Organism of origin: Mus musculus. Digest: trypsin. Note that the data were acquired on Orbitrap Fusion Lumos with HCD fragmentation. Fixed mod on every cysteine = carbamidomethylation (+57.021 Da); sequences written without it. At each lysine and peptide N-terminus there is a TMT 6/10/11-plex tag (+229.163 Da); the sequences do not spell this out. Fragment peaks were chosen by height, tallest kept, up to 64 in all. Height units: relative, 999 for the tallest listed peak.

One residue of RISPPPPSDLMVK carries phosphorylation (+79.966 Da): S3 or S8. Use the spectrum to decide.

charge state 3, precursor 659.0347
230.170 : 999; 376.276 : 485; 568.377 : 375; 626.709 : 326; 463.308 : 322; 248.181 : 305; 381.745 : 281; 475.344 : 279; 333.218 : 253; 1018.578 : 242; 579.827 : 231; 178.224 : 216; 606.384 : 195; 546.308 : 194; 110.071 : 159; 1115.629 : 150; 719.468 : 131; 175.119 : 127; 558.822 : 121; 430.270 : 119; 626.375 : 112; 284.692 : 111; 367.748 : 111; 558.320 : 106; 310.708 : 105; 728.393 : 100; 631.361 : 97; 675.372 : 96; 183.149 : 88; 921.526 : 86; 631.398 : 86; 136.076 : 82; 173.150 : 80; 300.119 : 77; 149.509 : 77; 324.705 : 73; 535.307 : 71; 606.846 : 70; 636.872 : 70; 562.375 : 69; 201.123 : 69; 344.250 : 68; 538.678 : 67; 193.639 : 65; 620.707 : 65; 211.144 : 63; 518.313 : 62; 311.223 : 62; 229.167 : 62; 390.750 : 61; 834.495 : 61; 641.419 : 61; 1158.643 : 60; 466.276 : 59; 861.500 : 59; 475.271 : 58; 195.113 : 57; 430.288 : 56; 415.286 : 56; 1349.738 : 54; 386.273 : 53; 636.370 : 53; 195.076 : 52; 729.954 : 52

What is seen for y8++ at 558.320, y7+ at 1018.578 and y8+ at 1115.629 fits S3 and does not fit S8. The modification is placed on S3, which gives RIS(ph)PPPPSDLMVK.

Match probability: 0.99
Peaks accounted for:
- 193.639: b1++
- 195.113: int PP
- 230.170: tag ion
- 284.692: b3-H3PO4++
- 300.119: int PSD
- 333.218: b4-H3PO4++
- 376.276: y1+
- 381.745: b5-H3PO4++
- 386.273: b1+
- 430.270: b6-H3PO4++
- 475.344: y2+
- 558.320: y8++
- 558.822: y8++ isotope
- 568.377: b3-H3PO4+
- 579.827: b9-H3PO4++
- 606.384: y3+
- 606.846: y9++
- 626.375: prec-H3PO4+++
- 636.370: b10-H3PO4++
- 636.872: b10-H3PO4++ isotope
- 719.468: y4+
- 834.495: y5+
- 921.526: y6+
- 1018.578: y7+
- 1115.629: y8+
- 1158.643: b9-H3PO4+